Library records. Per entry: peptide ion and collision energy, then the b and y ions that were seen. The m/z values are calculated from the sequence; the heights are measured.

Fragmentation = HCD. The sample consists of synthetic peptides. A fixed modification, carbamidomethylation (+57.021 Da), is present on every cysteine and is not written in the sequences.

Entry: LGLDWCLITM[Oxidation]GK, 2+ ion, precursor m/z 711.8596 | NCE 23
* 452.22, 100 = y4
* 838.42, 75 = y7
* 1024.50, 64 = y8
* 399.22, 57 = b4
* 1139.52, 57 = y9
* 678.39, 38 = y6
* 565.30, 36 = y5
* 626.81, 32 = y10(2+)
* 971.50, 32 = b8
* 204.13, 31 = y2
* 858.42, 25 = b7
* 585.30, 23 = b5
* 655.32, 21 = y11(2+)
* 284.20, 20 = b3
* 745.33, 20 = b6
* 351.17, 19 = y3
* 1309.63, 15 = y11
* 171.11, 13 = b2
* 1219.58, 11 = b10
* 1072.55, 6 = b9
* 512.75, 5 = y8(2+)
* 570.26, 5 = y9(2+)
* 147.11, 4 = y1

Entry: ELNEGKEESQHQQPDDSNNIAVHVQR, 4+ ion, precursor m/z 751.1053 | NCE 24
* 709.41, 100 = y6
* 732.86, 56 = y13(2+)
* 1090.46, 48 = b19(2+)
* 539.30, 40 = y4
* 769.35, 38 = b13(2+)
* 638.37, 35 = y5
* 727.31, 34 = b19(3+)
* 705.32, 25 = b12(2+)
* 765.00, 20 = b20(3+)
* 355.21, 19 = y6(2+)
* 270.16, 16 = y4(2+)
* 1033.44, 16 = b18(2+)
* 402.25, 15 = y3
* 839.40, 13 = y22(3+)
* 319.69, 12 = y5(2+)
* 641.29, 11 = b11(2+)
* 920.43, 9 = y24(3+)
* 777.70, 9 = y20(3+)
* 796.89, 8 = y14(2+)
* 303.18, 8 = y2
* 569.31, 7 = y10(2+)
* 867.39, 7 = b23(3+)
* 932.90, 7 = b16(2+)
* 619.97, 7 = y16(3+)
* 468.77, 7 = y8(2+)
* 860.92, 7 = y15(2+)
* 822.49, 6 = y7
* 175.12, 6 = y1
* 626.82, 6 = y11(2+)
* 411.75, 6 = y7(2+)
* 1182.52, 5 = b21(2+)
* 882.41, 5 = y23(3+)
* 691.67, 5 = y18(3+)
* 243.13, 5 = b2
* 976.42, 5 = b17(2+)
* 875.39, 4 = b15(2+)
* 486.22, 4 = b4
* 1147.00, 4 = b20(2+)
* 689.29, 4 = b18(3+)
* 1232.05, 4 = b22(2+)
* 734.68, 3 = y19(3+)
* 1144.51, 3 = b10
* 357.18, 3 = b3
* 1281.57, 3 = b11
* 929.42, 3 = b8
* 929.45, 3 = y16(2+)
* 820.39, 3 = y21(3+)
* 936.54, 3 = y8
* 525.79, 2 = y9(2+)
* 574.28, 2 = y15(3+)
* 900.41, 2 = b24(3+)
* 1016.45, 2 = b9
* 651.28, 2 = b17(3+)
* 943.10, 2 = b25(3+)
* 488.91, 1 = y13(3+)

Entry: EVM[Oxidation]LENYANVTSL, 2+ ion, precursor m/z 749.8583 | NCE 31
* 219.13, 100 = y2
* 320.18, 40 = y3
* 376.15, 33 = b3
* 732.32, 31 = b6
* 132.10, 30 = y1
* 895.39, 30 = b7
* 229.12, 22 = b2
* 966.42, 19 = b8
* 1080.47, 19 = b9
* 618.28, 17 = b5
* 489.24, 16 = b4
* 1179.54, 11 = b10
* 1123.56, 10 = y10

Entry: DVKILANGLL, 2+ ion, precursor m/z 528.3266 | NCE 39
* 132.10, 100 = y1
* 456.28, 70 = b4
* 569.37, 29 = b5
* 640.40, 29 = b6
* 245.19, 25 = y2
* 343.20, 18 = b3
* 215.10, 12 = b2
* 811.47, 10 = b8
* 406.24, 3 = b8(2+)
* 377.73, 2 = b7(2+)
* 841.55, 2 = y8
* 320.71, 2 = b6(2+)
* 302.21, 1 = y3

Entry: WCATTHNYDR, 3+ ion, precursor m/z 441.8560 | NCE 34
* 567.25, 100 = y4
* 175.12, 66 = y1
* 704.31, 60 = y5
* 352.66, 57 = y5(2+)
* 906.41, 42 = y7
* 805.36, 39 = y6
* 453.21, 33 = y3
* 403.18, 29 = y6(2+)
* 569.24, 27 = y9(2+)
* 489.23, 22 = y8(2+)
* 453.71, 18 = y7(2+)
* 290.15, 11 = y2
* 436.18, 9 = b7(2+)
* 977.44, 7 = y8
* 347.12, 4 = b2